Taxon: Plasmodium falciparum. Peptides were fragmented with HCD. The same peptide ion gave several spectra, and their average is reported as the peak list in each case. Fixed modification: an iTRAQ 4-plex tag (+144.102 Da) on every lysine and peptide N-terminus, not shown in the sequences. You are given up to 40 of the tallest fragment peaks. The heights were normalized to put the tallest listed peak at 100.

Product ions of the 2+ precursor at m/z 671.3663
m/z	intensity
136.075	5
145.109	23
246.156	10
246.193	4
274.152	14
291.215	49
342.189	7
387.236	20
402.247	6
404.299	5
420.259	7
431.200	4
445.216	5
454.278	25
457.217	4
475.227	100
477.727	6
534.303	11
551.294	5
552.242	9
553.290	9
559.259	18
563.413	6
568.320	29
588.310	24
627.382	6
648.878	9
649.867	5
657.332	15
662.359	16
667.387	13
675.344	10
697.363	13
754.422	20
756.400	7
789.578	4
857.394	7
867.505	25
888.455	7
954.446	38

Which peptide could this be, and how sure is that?
GGTDISVNYK (confidence 0.99)

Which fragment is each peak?
291.215 is y1, 454.278 is y2, 568.320 is y3, 667.387 is y4, 754.422 is y5, 867.505 is y6, 475.227 is b4, 588.310 is b5, 675.344 is b6, 888.455 is b8, 551.294 is y3-NH3, 342.189 is b3-H2O, 457.217 is b4-H2O, 657.332 is b6-H2O, 756.400 is b7-H2O, 662.359 is prec-H2O++, 136.075 is imm Y, 145.109 is whole tag

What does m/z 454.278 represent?
m/z 454.278 is identified as y2, representing the last 2 residues (YK), charge 1+.

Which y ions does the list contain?
y1, y2, y3, y4, y5 and y6.

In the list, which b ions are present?
b4, b5, b6 and b8.